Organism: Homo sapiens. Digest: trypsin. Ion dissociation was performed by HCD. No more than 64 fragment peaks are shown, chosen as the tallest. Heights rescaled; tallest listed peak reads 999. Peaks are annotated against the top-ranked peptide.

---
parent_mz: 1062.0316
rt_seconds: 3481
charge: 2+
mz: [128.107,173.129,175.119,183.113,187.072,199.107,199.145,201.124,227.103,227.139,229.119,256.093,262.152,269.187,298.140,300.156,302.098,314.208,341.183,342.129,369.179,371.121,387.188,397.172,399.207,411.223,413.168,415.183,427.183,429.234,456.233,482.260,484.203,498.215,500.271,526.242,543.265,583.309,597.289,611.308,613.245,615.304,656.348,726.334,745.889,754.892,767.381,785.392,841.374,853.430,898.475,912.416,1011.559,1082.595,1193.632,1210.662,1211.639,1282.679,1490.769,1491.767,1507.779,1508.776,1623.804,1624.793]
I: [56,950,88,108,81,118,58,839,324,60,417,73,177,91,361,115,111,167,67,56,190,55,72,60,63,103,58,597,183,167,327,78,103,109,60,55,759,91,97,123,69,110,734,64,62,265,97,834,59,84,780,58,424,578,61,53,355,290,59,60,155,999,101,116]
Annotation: 175.119 -> y1, 262.152 -> y2, 399.207 -> y3, 456.233 -> y4, 543.265 -> y5, 656.348 -> y6, 785.392 -> y7, 898.475 -> y8, 1011.559 -> y9, 1082.595 -> y10, 1211.639 -> y11, 1282.679 -> y12, 1508.776 -> y14, 754.892 -> y14(2+), 1623.804 -> y15, 201.124 -> b2, 314.208 -> b3, 429.234 -> b4, 500.271 -> b5, 615.304 -> b6, 526.242 -> y5-17, 767.381 -> y7-18, 1193.632 -> y11-18, 1490.769 -> y14-18, 745.889 -> y14-18(2+), 183.113 -> b2-18, 411.223 -> b4-18, 482.260 -> b5-18, 597.289 -> b6-18, 173.129 -> a2, 187.072 -> internal DA, 199.107 -> internal PE-28, 227.103 -> internal PE, 229.119 -> internal LD, 298.140 -> internal PEA, 300.156 -> internal LDA, 302.098 -> internal DAD, 342.129 -> internal DPE, 387.188 -> internal EISG, 413.168 -> internal ADPE, 415.183 -> internal LDAD, 427.183 -> internal PEAQ[+0.9840], 611.308 -> internal PEAQ[+0.9840]AL, 1491.767 -> y14-18+i
Suggested sequence: SILDADPEAQ[+0.9840]ALLEISGHSR (confidence 0.99)
Modifications: deamidation on Q10; Chemical formula: C90H147N25O34; Calculated monoisotopic mass: 2122.0542 Da; Precursor mass error: -2.6 ppm; Backbone bonds with an ion: 17 of 19; Precursor neutral mass: 2122.049 Da